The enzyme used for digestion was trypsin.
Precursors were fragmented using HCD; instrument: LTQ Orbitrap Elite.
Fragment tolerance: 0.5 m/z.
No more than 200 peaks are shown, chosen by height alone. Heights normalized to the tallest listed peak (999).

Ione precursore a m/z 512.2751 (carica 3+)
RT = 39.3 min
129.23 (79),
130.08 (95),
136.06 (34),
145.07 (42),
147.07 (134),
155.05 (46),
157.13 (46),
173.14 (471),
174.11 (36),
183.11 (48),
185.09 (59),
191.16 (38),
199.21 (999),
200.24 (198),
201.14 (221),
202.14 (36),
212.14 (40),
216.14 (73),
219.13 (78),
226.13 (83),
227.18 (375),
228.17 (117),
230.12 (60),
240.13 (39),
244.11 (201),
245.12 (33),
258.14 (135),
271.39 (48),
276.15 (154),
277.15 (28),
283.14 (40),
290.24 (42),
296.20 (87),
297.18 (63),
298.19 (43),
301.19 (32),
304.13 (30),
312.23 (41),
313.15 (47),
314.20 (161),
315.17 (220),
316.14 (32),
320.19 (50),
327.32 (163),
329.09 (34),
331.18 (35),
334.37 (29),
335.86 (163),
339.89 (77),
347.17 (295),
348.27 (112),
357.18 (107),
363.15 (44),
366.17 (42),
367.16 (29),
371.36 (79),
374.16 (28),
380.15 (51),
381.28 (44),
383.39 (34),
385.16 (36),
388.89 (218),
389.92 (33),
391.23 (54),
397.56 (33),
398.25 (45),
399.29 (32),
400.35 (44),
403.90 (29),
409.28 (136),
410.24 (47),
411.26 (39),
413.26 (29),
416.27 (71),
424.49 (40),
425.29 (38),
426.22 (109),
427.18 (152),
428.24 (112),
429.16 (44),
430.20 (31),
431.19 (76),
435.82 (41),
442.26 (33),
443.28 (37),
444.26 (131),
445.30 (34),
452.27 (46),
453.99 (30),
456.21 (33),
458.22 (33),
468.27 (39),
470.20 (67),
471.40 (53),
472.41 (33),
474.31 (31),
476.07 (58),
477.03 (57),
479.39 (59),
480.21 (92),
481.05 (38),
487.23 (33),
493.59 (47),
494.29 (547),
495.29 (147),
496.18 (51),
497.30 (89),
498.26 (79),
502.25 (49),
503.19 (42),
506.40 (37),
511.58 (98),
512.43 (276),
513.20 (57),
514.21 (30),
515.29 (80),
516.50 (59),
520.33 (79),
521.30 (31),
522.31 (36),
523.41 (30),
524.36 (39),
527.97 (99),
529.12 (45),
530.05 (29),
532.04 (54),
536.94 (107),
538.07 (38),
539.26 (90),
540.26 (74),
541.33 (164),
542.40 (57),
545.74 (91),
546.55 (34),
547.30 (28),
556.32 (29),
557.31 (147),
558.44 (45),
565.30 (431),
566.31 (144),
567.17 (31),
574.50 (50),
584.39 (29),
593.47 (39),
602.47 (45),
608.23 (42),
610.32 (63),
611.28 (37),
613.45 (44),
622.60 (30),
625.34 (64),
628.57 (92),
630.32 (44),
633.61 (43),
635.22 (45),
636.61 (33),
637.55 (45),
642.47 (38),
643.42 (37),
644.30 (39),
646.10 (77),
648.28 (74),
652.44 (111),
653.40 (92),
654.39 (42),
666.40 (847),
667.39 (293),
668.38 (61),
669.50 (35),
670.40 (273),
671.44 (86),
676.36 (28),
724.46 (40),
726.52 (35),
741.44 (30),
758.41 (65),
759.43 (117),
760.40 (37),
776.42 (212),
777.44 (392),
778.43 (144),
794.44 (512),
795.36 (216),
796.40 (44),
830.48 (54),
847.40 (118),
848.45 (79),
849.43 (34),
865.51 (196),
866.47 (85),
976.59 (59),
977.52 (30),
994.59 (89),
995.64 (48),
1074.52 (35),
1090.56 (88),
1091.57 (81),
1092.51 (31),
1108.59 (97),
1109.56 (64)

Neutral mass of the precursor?
1533.803 Da, found by subtracting 1.00728 from the m/z and multiplying the difference by 3.

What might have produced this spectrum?
IISLNEAQTAFAEK, 99%

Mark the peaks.
199.21 is a(2), 666.40 is y(6), 494.29 is y(4), 794.44 is y(7), 565.30 is y(5), 227.18 is b(2), 347.17 is y(3), 667.39 is y(6) M+1, 670.40 is b(6), 795.36 is y(7) M+1, 776.42 is y(7)-H2O, 865.51 is y(8), 541.33 is b(5), 314.20 is b(3), 276.15 is y(2), 495.29 is y(4) M+1, 566.31 is y(5) M+1, 409.28 is b(4)-H2O, 258.14 is y(2)-H2O, 147.07 is y(1), 426.22 is b(8)-H2O²⁺, 1108.59 is y(10), 130.08 is y(1)-NH3, 994.59 is y(9), 1090.56 is y(10)-H2O, 296.20 is b(3)-H2O, 671.44 is b(6) M+1, 866.47 is y(8) M+1, 1109.56 is y(10) M+1, 542.40 is b(5) M+1, 995.64 is y(9) M+1, 410.24 is b(4)-H2O M+1, 741.44 is b(7)